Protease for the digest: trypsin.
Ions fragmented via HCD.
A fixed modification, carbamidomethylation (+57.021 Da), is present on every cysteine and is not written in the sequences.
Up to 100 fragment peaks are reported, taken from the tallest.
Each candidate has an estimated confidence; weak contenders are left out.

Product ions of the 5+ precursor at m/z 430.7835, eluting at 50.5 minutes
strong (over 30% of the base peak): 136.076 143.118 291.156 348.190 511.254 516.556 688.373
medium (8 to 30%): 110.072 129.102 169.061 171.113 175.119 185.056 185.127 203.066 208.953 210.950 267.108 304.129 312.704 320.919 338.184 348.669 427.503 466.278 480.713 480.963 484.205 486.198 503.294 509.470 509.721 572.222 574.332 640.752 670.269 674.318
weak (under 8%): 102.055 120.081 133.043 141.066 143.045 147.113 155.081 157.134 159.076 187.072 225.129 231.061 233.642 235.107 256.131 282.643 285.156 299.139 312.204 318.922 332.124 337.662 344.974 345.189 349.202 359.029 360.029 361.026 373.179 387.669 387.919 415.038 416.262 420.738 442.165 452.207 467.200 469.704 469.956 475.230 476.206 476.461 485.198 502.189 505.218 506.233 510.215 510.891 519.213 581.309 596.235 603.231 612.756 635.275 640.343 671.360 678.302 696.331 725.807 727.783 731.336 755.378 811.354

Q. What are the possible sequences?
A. DDDRTPGLHGDCDDDKYR [0.99]

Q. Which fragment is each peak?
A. 136.076 -> Y immonium | 291.156 -> y4 2+ | 516.556 -> y13 3+ | 338.184 -> y2 | 427.503 -> y10 3+ | 572.222 -> y9 2+ | 484.205 -> y12 3+ | 110.072 -> H immonium | 640.752 -> y10 2+ | 203.066 -> a2 | 348.669 -> y5 2+ | 175.119 -> y1 | 670.269 -> b12 2+ | 486.198 -> y7 2+ | 466.278 -> y3 | 231.061 -> b2 | 233.642 -> y3 2+ | 727.783 -> b13 2+ | 256.131 -> internal TPG | 225.129 -> y3-NH3 2+ | 581.309 -> y4 | 502.189 -> b4 | 696.331 -> y5 | 725.807 -> y12 2+ | 282.643 -> y4-NH3 2+ | 811.354 -> y6 | 133.043 -> C(cam) immonium | 603.231 -> b5